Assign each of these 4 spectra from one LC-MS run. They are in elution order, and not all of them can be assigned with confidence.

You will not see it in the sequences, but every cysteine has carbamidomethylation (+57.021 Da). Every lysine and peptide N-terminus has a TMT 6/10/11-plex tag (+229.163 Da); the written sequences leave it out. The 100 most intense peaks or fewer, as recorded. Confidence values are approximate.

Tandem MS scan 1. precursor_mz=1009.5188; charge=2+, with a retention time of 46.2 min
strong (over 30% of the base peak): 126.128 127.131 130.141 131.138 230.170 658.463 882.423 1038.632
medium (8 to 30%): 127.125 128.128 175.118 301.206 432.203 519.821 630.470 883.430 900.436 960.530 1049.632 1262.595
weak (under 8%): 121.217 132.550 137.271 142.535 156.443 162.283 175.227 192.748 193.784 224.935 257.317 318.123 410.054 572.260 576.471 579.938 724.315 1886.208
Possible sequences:
#1 AKPPADPAAAAS(ph)PCR | 90%
Mods: phosphorylation on S12
Chemical formula: C78[13C]8H143N22[15N]2O27PS
Share of listed intensity explained: 81%
Taxon: Homo sapiens
Observed mass: 2017.023 Da
Fragment matches: tag reporter at 126.13; tag reporter at 127.13; tag reporter at 127.13; tag reporter at 128.13; tag reporter at 130.14; tag reporter at 131.14; y1 at 175.12; cleaved tag at 230.17; b1 at 301.21; y2-NH3 at 318.12; y3 at 432.20; y5-H3PO4 at 572.26; a2 at 630.47; b2 at 658.46; y9-H3PO4 at 882.42; y9-H3PO4 M+1 at 883.43; prec-H3PO4++ at 960.53; b6 at 1038.63; y13-H3PO4 at 1262.60

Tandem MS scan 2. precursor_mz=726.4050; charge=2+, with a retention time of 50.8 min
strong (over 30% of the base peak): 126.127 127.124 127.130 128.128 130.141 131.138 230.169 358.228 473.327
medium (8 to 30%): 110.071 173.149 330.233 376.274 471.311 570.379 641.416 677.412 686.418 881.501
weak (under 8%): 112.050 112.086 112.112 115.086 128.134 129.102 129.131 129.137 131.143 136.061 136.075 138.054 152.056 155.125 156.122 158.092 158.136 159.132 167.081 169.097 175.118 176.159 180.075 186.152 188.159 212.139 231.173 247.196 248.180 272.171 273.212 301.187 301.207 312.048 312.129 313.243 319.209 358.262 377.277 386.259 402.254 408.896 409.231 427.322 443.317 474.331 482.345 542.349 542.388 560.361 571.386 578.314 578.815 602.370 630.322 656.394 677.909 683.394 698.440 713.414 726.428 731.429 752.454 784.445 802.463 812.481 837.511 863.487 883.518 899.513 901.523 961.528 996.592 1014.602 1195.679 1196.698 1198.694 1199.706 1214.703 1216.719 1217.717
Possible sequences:
#1 QLVAGNS(ph)PK | 99%
Mods: phosphorylation on S7
Chemical formula: C55[13C]8H109N14[15N]2O20P
Share of listed intensity explained: 81%
Taxon: Homo sapiens
Observed mass: 1450.795 Da
Fragment matches: tag reporter at 126.13; tag reporter at 127.12; tag reporter at 127.13; tag reporter at 128.13; tag reporter at 128.13; tag reporter at 129.13; tag reporter at 129.14; tag reporter at 130.14; tag reporter at 131.14; tag reporter at 131.14; cleaved tag at 230.17; cleaved tag M+1 at 231.17; a1 at 330.23; b1 at 358.23; y1-H2O at 358.26; y1 at 376.27; y1 M+1 at 377.28; a2 at 443.32; b2 at 471.31; y2 at 473.33; y2 M+1 at 474.33; y3-H3PO4 at 542.35; a3 at 542.39; b3 at 570.38; b3 M+1 at 571.39; b4 at 641.42; y4-H3PO4 at 656.39; prec-H3PO4++ at 677.41; prec-H3PO4++ M+1 at 677.91; b5 at 698.44; y5-H3PO4 at 713.41; y6-H3PO4 at 784.45; b6 at 812.48; b7-H3PO4 at 881.50; y7-H3PO4 at 883.52; y8-H3PO4 at 996.59

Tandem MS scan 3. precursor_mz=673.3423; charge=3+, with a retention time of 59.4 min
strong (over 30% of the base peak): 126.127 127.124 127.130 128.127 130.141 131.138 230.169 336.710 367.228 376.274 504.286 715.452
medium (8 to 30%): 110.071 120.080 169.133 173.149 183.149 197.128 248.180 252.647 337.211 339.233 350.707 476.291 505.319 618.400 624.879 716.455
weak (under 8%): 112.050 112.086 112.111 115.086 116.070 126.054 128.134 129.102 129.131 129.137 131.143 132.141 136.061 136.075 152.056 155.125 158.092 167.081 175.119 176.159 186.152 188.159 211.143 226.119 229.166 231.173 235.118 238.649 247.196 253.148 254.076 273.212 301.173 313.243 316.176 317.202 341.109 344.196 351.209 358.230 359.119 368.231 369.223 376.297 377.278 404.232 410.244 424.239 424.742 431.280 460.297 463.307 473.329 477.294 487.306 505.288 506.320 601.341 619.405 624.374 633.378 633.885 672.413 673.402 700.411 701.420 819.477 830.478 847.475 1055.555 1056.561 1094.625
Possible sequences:
#1 HHPVFS(ph)SSDPLEK | 50%
#2 HHPVFSS(ph)SDPLEK | 45%
Same sequence; the site is what is uncertain.
Taxon: Homo sapiens
Observed mass: 2017.005 Da
Fragment matches, assuming the first: imm. H at 110.07; imm. F at 120.08; tag reporter at 126.13; tag reporter at 127.12; tag reporter at 127.13; tag reporter at 128.13; tag reporter at 128.13; tag reporter at 129.13; tag reporter at 129.14; tag reporter at 130.14; tag reporter at 131.14; tag reporter at 131.14; tag reporter M+1 at 132.14; internal PV-CO at 169.13; internal PL-CO at 183.15; internal PV at 197.13; internal PL at 211.14; cleaved tag at 230.17; cleaved tag M+1 at 231.17; internal HP at 235.12; b2++ at 252.65; b2++ M+1 at 253.15; b3++ at 301.17; a1 at 339.23; internal PVF at 344.20; b4++ at 350.71; b4++ M+1 at 351.21; y4++ at 358.23; b1 at 367.23; b1 M+1 at 368.23; y1 at 376.27; y1 M+1 at 377.28; b5++ at 424.24; b5++ M+1 at 424.74; a2 at 476.29; a2 M+1 at 477.29; y2-H2O at 487.31; b2 at 504.29; b2 M+1 at 505.29; y2 at 505.32; y2 M+1 at 506.32; b3 at 601.34; y3 at 618.40; y3 M+1 at 619.41; a4 at 672.41; b4 at 700.41; b4 M+1 at 701.42; y4 at 715.45; y4 M+1 at 716.46; a5 at 819.48; y5 at 830.48; b5 at 847.48

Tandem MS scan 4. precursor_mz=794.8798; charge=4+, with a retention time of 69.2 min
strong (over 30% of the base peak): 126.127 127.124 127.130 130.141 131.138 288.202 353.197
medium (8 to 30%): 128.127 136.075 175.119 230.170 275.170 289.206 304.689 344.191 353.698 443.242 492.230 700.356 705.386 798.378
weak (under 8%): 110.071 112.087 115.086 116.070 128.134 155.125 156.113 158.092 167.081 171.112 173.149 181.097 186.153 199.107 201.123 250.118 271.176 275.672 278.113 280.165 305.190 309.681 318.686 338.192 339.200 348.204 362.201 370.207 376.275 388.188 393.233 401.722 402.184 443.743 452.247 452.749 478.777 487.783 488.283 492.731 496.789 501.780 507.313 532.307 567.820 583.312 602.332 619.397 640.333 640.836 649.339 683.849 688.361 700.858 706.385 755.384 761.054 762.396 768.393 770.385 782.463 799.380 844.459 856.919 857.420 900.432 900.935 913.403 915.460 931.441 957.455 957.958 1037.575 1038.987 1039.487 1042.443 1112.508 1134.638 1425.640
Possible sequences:
#1 YRSS(ph)PTVYNSPTDKEDYMTDLR | 90%
#2 YRS(ph)SPTVYNSPTDKEDYMTDLR | 10%
Same sequence; the site is what is uncertain.
Mods: phosphorylation on S4
Chemical formula: C129[13C]8H213N32[15N]2O48PS
Share of listed intensity explained: 81%
Taxon: Homo sapiens
Observed mass: 3175.490 Da
Fragment matches, assuming the first: imm. R-NH3 at 112.09; tag reporter at 126.13; tag reporter at 127.12; tag reporter at 127.13; tag reporter at 128.13; tag reporter at 128.13; tag reporter at 130.14; tag reporter at 131.14; imm. Y at 136.08; y1-NH3 at 158.09; internal PT-CO at 171.11; y1 at 175.12; internal PT-H2O at 181.10; internal PT at 199.11; internal TV at 201.12; cleaved tag at 230.17; internal YN-CO at 250.12; y2-NH3 at 271.18; b2++ at 275.17; b2++ M+1 at 275.67; internal YN at 278.11; y2 at 288.20; y2 M+1 at 289.21; b3-H2O++ at 309.68; b3++ at 318.69; b4-H3PO4++ at 353.20; b4-H3PO4++ M+1 at 353.70; b1 at 393.23; b5-H3PO4++ at 401.72; b4++ at 402.18; b6-H3PO4++ at 452.25; b6-H3PO4++ M+1 at 452.75; b6-H2O++ at 492.23; b6-H2O++ M+1 at 492.73; b7-H3PO4++ at 501.78; b2-NH3 at 532.31; b8-H3PO4++ at 583.31; internal DKE at 602.33; b9-H3PO4++ at 640.33; b9-H3PO4++ M+1 at 640.84; b10-H3PO4++ at 683.85; y9++ at 700.36; y9++ M+1 at 700.86; b4-H3PO4 at 705.39; b4-H3PO4 M+1 at 706.39; prec-H3PO4++++ at 770.39; y6 at 798.38; y6 M+1 at 799.38; y12++ at 856.92; y12++ M+1 at 857.42; y7 at 913.40; internal PTDKED at 915.46; y14++ at 957.46; y14++ M+1 at 957.96; y15++ at 1038.99; y15++ M+1 at 1039.49; y8 at 1042.44

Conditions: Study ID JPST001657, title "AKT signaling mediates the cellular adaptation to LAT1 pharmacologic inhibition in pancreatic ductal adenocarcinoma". The material is from Homo sapiens. The enzyme used for digestion was trypsin. Spectra from Q Exactive.